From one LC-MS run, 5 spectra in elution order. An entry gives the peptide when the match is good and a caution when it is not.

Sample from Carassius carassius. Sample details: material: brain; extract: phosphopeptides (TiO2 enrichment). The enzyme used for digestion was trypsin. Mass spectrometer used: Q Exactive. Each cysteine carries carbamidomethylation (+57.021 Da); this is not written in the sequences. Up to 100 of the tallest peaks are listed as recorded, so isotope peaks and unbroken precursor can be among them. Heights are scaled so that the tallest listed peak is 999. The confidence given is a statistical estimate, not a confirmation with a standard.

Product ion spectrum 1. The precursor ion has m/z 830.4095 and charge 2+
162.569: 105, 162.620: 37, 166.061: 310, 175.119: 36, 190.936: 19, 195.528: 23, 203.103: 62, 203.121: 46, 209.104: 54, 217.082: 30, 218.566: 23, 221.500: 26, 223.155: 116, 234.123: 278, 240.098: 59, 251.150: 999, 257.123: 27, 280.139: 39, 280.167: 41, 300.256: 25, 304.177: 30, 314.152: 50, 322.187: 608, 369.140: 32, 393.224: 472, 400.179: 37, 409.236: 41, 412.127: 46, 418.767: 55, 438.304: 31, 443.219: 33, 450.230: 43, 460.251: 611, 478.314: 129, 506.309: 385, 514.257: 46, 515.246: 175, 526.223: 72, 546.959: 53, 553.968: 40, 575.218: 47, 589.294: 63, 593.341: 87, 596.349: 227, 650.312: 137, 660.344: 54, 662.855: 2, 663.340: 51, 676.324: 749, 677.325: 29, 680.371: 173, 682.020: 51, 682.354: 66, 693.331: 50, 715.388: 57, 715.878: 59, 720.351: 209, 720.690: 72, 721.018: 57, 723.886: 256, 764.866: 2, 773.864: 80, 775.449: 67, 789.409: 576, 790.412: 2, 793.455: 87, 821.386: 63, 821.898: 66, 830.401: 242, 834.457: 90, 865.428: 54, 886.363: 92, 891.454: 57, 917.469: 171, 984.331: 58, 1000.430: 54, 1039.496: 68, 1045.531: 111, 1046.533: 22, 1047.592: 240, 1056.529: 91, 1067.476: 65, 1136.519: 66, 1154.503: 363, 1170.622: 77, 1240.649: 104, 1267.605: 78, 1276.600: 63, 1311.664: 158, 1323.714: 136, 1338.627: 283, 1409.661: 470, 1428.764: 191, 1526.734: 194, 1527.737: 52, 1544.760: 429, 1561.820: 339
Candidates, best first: {"IHAALSSLKGS[+79.9663]PTNSP": 0.98}
Modified residues: phosphorylation on S11; Chemical formula: C68H115N20O26P; Monoisotopic mass: 1658.8029 Da; Intensity explained: 50%; Bond coverage: 11 of 15; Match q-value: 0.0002; Observed mass: 1658.804 Da
Identified fragments: 203.103 -> y2, 209.104 -> int(HA), 223.155 -> a2, 251.150 -> b2, 280.139 -> int(HAA), 304.177 -> b3-H2O, 322.187 -> b3, 393.224 -> b4, 400.179 -> y4-H2O, 478.314 -> a5, 506.309 -> b5, 515.246 -> y5, 593.341 -> b6, 663.340 -> b13-H2O++, 680.371 -> b7, 720.351 -> b14-H2O++, 723.886 -> b15-H3PO4++, 764.866 -> y15-H2O++, 773.864 -> y15++, 775.449 -> b8-H2O, 793.455 -> b8, 821.898 -> precursor-NH3++, 1047.592 -> b11-H3PO4, 1056.529 -> y11-H3PO4, 1067.476 -> y10, 1154.503 -> y11, 1240.649 -> y13-H3PO4, 1267.605 -> y12, 1338.627 -> y13, 1409.661 -> y14, 1526.734 -> b15-H2O, 1527.737 -> b15-H2O isotope, 1544.760 -> b15

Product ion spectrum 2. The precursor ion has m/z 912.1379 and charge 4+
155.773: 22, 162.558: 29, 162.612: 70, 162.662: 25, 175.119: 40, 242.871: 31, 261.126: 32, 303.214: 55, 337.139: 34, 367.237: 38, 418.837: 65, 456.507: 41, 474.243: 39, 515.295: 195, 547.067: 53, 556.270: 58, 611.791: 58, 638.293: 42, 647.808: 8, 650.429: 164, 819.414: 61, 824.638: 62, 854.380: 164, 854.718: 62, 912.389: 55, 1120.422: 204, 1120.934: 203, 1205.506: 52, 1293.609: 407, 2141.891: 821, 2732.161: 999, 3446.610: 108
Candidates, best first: {"M[+15.9949]LPHAPGVQM[+15.9949]QAIPEDAVQEDS[+79.9663]GDEEEDPDKR": 0.90}
Modified residues: oxidation on M1, oxidation on M10 and phosphorylation on S22; Chemical formula: C146H230N41O62PS2; Monoisotopic mass: 3644.5284 Da; Intensity explained: 46%; Bond coverage: 9 of 31; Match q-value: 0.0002; Observed mass: 3644.522 Da
Identified fragments: 175.119 -> y1, 261.126 -> b2, 303.214 -> y2, 474.243 -> b9++, 515.295 -> y4, 611.791 -> b11++, 638.293 -> b12-H2O++, 819.414 -> b8, 1120.422 -> y19++, 1293.609 -> b12, 2141.891 -> y19-H3PO4

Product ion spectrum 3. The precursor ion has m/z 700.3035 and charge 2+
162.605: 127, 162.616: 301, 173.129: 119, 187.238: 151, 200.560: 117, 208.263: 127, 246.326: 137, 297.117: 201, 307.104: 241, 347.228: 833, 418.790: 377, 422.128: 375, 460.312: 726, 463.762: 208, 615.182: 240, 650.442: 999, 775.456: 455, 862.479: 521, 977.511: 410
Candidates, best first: {"[-17.0265]-QGSS[+79.9663]DSDSILSLK": 0.45, "[-17.0265]-QGS[+79.9663]SDSDSILSLK": 0.45}
Observed mass: 1398.592 Da
Identified fragments for the leading candidate: 347.228 -> y3, 460.312 -> y4, 775.456 -> y7, 862.479 -> y8, 977.511 -> y9

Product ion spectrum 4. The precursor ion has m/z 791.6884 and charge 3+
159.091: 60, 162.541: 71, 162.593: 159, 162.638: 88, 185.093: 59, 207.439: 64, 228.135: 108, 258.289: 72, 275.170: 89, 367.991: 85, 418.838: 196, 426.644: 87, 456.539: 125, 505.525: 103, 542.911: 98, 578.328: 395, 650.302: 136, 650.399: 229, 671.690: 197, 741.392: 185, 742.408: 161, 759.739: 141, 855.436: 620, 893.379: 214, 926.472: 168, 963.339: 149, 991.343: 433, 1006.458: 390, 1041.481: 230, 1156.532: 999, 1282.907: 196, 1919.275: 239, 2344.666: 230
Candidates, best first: {"AFSQS[+79.9663]FENLLDDANYGFVQK": 0.55, "AFS[+79.9663]QSFENLLDDANYGFVQK": 0.45}
Observed mass: 2372.043 Da
Identified fragments for the leading candidate: 228.135 -> int(NL), 275.170 -> y2, 578.328 -> y5, 741.392 -> y6, 855.436 -> y7, 893.379 -> b8-H3PO4, 926.472 -> y8, 991.343 -> b8, 1006.458 -> b9-H3PO4, 1156.532 -> y10

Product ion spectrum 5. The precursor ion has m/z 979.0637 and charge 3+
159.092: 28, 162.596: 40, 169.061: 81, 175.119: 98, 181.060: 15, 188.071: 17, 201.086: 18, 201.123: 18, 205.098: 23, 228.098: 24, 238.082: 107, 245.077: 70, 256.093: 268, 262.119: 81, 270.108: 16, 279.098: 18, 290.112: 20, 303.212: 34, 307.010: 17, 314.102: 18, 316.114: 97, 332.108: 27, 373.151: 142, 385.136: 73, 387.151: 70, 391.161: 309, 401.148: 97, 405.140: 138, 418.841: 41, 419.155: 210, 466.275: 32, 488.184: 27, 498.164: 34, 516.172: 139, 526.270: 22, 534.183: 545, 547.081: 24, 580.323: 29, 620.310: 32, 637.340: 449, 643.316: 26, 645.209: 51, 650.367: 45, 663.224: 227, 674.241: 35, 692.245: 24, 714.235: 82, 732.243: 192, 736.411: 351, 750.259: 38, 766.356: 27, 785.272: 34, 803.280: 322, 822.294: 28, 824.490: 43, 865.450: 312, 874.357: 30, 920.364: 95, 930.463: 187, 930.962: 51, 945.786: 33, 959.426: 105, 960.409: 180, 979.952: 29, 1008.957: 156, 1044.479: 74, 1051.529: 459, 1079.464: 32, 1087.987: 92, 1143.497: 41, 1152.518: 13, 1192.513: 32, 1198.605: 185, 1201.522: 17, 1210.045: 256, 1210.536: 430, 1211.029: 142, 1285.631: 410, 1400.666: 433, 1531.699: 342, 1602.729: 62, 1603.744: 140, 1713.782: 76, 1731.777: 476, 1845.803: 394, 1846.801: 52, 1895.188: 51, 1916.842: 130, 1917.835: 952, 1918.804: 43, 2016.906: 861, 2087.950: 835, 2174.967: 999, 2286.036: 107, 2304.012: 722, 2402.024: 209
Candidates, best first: {"[+42.0106]-SGS[+79.9663]YDESAVADEAMDSFWEVGNYKR": 0.70, "[+42.0106]-S[+79.9663]GSYDESAVADEAMDSFWEVGNYKR": 0.25}
Observed mass: 2934.169 Da
Identified fragments for the leading candidate: 159.092 -> imm. W, 169.061 -> b2-H2O, 175.119 -> y1, 201.086 -> int(EA), 245.077 -> int(DE), 256.093 -> b3-H3PO4, 279.098 -> int(YD), 303.212 -> y2, 316.114 -> int(ADE), 332.108 -> int(DES), 387.151 -> int(ADEA), 419.155 -> b4-H3PO4, 466.275 -> y3, 526.270 -> y8++, 534.183 -> b5-H3PO4, 580.323 -> y4, 620.310 -> y5-NH3, 637.340 -> y5, 643.316 -> y10++, 663.224 -> b6-H3PO4, 736.411 -> y6, 750.259 -> b7-H3PO4, 766.356 -> y12++, 865.450 -> y7, 920.364 -> b9-H3PO4, 959.426 -> y16++, 1008.957 -> y17++, 1044.479 -> y18++, 1051.529 -> y8, 1079.464 -> y19-NH3++, 1087.987 -> y19++, 1143.497 -> y20-H2O++, 1152.518 -> y20++, 1198.605 -> y9, 1201.522 -> y21-NH3++, 1210.045 -> y21++, 1285.631 -> y10, 1400.666 -> y11, 1531.699 -> y12, 1602.729 -> y13, 1713.782 -> y14-H2O, 1731.777 -> y14, 1917.835 -> y16, 2016.906 -> y17, 2087.950 -> y18, 2174.967 -> y19, 2286.036 -> y20-H2O, 2304.012 -> y20, 2402.024 -> y21-NH3